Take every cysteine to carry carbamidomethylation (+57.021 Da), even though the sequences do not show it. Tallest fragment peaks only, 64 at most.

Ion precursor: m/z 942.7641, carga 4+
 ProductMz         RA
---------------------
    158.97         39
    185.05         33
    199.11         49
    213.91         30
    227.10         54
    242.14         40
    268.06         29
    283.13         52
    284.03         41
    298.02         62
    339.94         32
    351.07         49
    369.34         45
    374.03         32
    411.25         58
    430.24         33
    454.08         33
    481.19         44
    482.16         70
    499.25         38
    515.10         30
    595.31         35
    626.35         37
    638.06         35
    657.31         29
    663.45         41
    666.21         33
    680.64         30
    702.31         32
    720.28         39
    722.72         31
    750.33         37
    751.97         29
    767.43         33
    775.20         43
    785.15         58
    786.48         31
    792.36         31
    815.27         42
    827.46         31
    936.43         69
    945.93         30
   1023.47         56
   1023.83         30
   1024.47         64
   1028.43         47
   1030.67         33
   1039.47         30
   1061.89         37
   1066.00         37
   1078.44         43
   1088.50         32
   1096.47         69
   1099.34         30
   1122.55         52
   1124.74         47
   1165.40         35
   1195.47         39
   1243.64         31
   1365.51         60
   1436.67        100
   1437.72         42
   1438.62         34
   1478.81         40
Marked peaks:
y6 702.31
y8 936.43
y9 1023.47
y10 1122.55
y12 1365.51
y13 1436.67
y19 2+ 1039.47
b2 227.10
b6 595.31
a2 199.11
y13 isotope 1437.72
Likeliest peptide: LLILAAPPVGNIGDCSVVSTIQLADQVSPHLLDVSR (prob. 90%)
Modifications: only the fixed ones; Molecular formula: C166H279N45O52S; Explained intensity: 22%; Bonds covered: 9 of 35; Order taken from the database: I3-A6, P7-V17, V18-L23, D25-Q26, P29-H30, L31-R36

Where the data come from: The proteins underwent trypsin digestion. How were the ions fragmented? By HCD. Fragment m/z values are accurate only to about 0.5.